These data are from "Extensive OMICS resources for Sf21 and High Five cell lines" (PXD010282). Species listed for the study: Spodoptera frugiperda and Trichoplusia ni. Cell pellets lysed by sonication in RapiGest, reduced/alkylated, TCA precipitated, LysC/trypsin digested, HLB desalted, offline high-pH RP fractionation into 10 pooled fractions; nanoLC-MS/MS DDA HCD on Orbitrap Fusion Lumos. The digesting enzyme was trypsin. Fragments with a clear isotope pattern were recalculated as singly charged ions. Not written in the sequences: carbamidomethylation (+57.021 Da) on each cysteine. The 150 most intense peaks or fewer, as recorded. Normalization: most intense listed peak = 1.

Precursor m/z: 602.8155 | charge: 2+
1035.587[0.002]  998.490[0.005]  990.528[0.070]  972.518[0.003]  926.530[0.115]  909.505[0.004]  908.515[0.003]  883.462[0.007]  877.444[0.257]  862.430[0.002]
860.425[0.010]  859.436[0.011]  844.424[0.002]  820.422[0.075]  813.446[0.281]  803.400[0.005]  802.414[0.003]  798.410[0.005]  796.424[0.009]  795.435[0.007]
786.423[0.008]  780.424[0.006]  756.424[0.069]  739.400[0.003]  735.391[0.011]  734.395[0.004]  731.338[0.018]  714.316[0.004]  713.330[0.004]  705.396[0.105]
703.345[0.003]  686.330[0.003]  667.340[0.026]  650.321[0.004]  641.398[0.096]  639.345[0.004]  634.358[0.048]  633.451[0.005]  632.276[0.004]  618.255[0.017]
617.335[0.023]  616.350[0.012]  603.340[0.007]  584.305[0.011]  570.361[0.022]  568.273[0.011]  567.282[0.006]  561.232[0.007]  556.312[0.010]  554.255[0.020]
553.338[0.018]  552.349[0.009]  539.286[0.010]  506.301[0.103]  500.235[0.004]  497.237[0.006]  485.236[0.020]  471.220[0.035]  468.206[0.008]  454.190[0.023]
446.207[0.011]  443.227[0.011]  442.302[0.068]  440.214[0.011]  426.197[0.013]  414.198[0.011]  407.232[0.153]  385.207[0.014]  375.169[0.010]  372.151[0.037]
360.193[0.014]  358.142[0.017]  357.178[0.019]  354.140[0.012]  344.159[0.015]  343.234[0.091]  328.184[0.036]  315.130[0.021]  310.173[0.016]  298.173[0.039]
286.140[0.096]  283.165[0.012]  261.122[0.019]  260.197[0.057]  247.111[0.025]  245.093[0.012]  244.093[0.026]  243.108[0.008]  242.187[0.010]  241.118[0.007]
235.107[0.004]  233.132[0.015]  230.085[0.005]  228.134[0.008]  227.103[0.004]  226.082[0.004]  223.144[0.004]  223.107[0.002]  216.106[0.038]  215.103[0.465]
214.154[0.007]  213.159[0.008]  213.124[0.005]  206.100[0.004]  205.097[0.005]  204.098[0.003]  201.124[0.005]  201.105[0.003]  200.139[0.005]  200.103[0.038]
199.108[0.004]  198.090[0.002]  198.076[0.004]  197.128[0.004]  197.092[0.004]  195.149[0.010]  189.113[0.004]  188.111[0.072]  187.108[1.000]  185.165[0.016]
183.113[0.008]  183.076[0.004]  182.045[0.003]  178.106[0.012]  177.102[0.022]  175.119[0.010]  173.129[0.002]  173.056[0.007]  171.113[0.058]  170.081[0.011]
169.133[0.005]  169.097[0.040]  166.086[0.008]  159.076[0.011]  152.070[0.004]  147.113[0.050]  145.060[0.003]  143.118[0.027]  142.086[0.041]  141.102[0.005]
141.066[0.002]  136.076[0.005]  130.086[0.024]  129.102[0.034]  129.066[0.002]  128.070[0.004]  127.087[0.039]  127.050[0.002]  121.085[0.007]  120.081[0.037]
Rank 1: DVLGDAQVM(ox)LK
Match confidence: almost certain
PTMs: oxidation on M9
Elemental formula: C51H89N13O18S
Error: -0.4 ppm
Cleavages seen: 9 of 10
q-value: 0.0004
Observed mass: 1203.616 Da
Fragment ions: y1-H2O (129.102) | y1-NH3 (130.086) | int(LG-CO) (143.118) | int(GD-CO) (145.060) | y1 (147.113) | int(LG) (171.113) | int(GD) (173.056) | int(VL-CO) (185.165) | a2 (187.108) | a2 iso1 (188.111) | a2 iso2 (189.113) | b2-H2O (197.092) | int(AQ) (200.103) | int(QV-CO) (200.139) | int(AQ) iso1 (201.105) | int(VL) (213.159) | b2 (215.103) | b2 iso1 (216.106) | int(QV) (228.134) | y2-H2O (242.187) | int(GDA) (244.093) | int(VM(ox)) (247.111) | y2 (260.197) | int(LGD) (286.140) | b3-H2O (310.173) | int(DAQ) (315.130) | b3 (328.184) | y3-CH4SO (343.234) | int(LGDA) (357.178) | int(VM(ox)L) (360.193) | int(GDAQ) (372.151) | int(QVM(ox)) (375.169) | b4 (385.207) | y3 (407.232) | int(DAQV) (414.198) | y4-CH4SO (442.302) | int(AQVM(ox)) (446.207) | b5 (500.235) | y4 (506.301) | y5-CH4SO (570.361) | y5-NH3 (617.335) | y5 (634.358) | y6-CH4SO (641.398) | y6 (705.396) | y7-CH4SO (756.424) | y7-H2O (802.414) | y7-NH3 (803.400) | y8-CH4SO (813.446) | y7 (820.422) | y8-H2O (859.436) | y8-NH3 (860.425) | y8 (877.444) | y9-CH4SO (926.530) | y9-H2O (972.518) | y9 (990.528)